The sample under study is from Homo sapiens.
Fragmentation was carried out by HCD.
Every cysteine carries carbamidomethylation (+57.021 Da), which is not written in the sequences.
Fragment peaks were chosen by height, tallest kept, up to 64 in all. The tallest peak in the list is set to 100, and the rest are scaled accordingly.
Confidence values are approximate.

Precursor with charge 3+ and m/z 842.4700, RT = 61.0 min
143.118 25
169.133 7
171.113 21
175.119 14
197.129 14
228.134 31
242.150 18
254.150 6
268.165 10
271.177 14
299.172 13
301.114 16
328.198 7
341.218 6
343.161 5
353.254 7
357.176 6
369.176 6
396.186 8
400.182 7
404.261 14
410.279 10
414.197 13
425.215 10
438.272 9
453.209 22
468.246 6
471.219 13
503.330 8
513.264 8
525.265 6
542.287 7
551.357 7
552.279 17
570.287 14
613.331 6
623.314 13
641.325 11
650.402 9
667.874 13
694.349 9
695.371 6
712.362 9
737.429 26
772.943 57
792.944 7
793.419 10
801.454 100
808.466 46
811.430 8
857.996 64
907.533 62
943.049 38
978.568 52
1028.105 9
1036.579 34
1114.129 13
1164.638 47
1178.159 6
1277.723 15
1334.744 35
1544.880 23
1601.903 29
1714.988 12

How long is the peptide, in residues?
The peptide is 26 residues long.

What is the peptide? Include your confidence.
GLGAGDVAAVLGPLGLQEVASFVTKR (0.99)

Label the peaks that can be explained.
ion	m/z
y15^2	801.454
y16^2	857.996
y8	907.533
y14^2	772.943
y19^2	978.568
y10	1164.638
y7	808.466
y18^2	943.049
y12	1334.744
y9	1036.579
b3	228.134
y15	1601.903
y6	737.429
a2	143.118
y14	1544.880
b6-H2O	453.209
b2	171.113
int LQ	242.150
b7-H2O	552.279
int GAGD	301.114
y11	1277.723
a4	271.177
y3	404.261
b7	570.287
y1	175.119
b4	299.172
b6	471.219
y22^2	1114.129
b8-H2O	623.314
y12^2	667.874
y16	1714.988
b8	641.325
int LGP	268.165
b10-H2O	793.419
y20^2	1028.105
b9-H2O	694.349
y5	650.402
b9	712.362
y4	503.330
b10	811.430
y15-NH3^2	792.944
int QEV	357.176
y24^2	1178.159
int VAAV	341.218
a8	613.331
int AGDV	343.161

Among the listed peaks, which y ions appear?
y1, y3, y4, y5, y6, y7, y8, y9, y10, y11, y12, y14, y15, y16, y18, y19, y20, y22 and y24.